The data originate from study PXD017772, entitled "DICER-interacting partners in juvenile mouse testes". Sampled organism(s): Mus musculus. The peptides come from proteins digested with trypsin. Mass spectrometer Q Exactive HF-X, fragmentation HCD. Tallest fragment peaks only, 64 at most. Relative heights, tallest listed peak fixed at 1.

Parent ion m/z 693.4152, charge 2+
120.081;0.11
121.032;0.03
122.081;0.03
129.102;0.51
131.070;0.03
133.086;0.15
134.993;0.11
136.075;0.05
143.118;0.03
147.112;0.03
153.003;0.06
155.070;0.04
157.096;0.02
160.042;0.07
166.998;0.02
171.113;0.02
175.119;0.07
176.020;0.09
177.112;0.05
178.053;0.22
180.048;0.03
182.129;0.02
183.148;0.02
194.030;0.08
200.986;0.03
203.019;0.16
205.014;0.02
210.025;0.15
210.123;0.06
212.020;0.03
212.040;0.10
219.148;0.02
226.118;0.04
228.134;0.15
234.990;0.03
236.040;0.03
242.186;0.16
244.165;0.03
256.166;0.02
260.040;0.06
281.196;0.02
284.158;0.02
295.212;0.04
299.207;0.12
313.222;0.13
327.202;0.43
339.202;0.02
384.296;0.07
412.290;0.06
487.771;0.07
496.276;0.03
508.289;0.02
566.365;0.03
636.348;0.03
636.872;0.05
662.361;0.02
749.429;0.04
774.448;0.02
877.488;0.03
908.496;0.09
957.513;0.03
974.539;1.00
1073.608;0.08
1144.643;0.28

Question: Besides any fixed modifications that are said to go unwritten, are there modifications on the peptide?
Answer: The answer is no.

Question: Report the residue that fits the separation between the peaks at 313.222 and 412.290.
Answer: A difference of 99.068 is observed; it matches valine (V), residue mass 99.068.

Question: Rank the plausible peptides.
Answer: IKAVPQLQGYLR, firm, 99%

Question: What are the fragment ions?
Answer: 136.08 = imm. Y; 175.12 = y1; 242.19 = b2; 295.21 = b3-H2O; 299.21 = internal KAV; 313.22 = b3; 339.20 = internal PQL; 384.30 = a4; 412.29 = b4; 487.77 = y8++; 508.29 = y4; 636.35 = y5; 636.87 = y11++; 749.43 = y6; 877.49 = y7; 957.51 = y8-NH3; 974.54 = y8; 1073.61 = y9; 1144.64 = y10

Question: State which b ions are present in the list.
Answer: b2, b3 and b4.

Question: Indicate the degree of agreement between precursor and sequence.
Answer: Since the calculated m/z is 693.4168, the error works out to -2.3 ppm.

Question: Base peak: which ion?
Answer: The signal at m/z 974.539 is annotated y8: the last 8 residues (PQLQGYLR), charge 1+.